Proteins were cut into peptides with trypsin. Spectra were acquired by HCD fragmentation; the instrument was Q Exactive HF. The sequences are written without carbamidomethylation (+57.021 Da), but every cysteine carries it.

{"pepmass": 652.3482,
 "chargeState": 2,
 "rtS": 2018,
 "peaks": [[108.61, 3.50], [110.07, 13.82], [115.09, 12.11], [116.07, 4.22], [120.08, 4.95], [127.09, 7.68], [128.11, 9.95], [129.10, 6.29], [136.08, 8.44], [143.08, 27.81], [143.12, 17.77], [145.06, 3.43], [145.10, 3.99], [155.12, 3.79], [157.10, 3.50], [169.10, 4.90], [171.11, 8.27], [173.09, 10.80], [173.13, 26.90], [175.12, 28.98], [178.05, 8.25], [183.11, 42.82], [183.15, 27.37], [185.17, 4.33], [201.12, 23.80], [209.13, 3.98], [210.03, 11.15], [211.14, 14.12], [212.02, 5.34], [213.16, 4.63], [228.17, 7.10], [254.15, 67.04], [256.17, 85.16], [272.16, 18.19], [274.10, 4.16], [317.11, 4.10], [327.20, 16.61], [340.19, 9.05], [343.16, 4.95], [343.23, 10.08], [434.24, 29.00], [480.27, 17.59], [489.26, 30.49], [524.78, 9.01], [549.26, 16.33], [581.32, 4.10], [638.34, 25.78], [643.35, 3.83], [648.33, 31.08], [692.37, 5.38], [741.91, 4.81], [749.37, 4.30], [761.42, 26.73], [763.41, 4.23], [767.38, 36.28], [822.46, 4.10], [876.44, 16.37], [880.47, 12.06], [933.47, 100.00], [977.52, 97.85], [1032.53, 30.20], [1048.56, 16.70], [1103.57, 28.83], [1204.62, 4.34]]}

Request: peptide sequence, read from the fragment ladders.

The precursor at m/z 652.3482 with charge 2+ has a neutral mass of 1302.682 Da.

y ladder (C-terminus first), start = water + proton (19.018):
y1 175.12: +156.10 = R
y? 434.24: +259.12 = a gap (could be K + M, in either order)
y? 549.26: +115.02 = D
y? 648.33: +99.07 = V
y? 761.42: +113.09 = L/I
y? 876.44: +115.02 = D
y? 933.47: +57.03 = G
y? 1032.53: +99.06 = V
y? 1103.57: +71.04 = A
y? 1204.62: +101.05 = T
Step from the last y ion to MH+: 99.07 = V

b series, reading in from the N-terminus, initial value a proton (1.007):
b2 201.12: +200.11 = a gap (could be L/I + S, or T + V, in either order)
b3 272.16: +71.04 = A

Sequence with mass gaps: VTAVGDLVD[gap 259.12]R. Each L may be isoleucine.

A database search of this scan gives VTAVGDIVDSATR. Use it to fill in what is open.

- SAT: calculated 259.117, observed 259.12
Calculated mass 1302.678 Da; observed 1302.682 Da.

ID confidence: very high, 99%
Fragment annotation:
* 933.47 = y9
* 254.15 = b3-H2O
* 183.11 = b2-H2O
* 648.33 = y6
* 1032.53 = y10
* 434.24 = y4
* 175.12 = y1
* 1103.57 = y11
* 173.13 = a2
* 761.42 = y7
* 201.12 = b2
* 272.16 = b3
* 143.12 = internal AV-CO
* 876.44 = y8
* 549.26 = y5
* 173.09 = internal TA
* 171.11 = internal AV
* 129.10 = internal VG-CO
* 343.16 = internal AVGD
* 213.16 = internal IV
* 1204.62 = y12
* 185.17 = internal IV-CO
* 274.10 = internal DSA
* 145.10 = internal TA-CO
* 157.10 = internal VG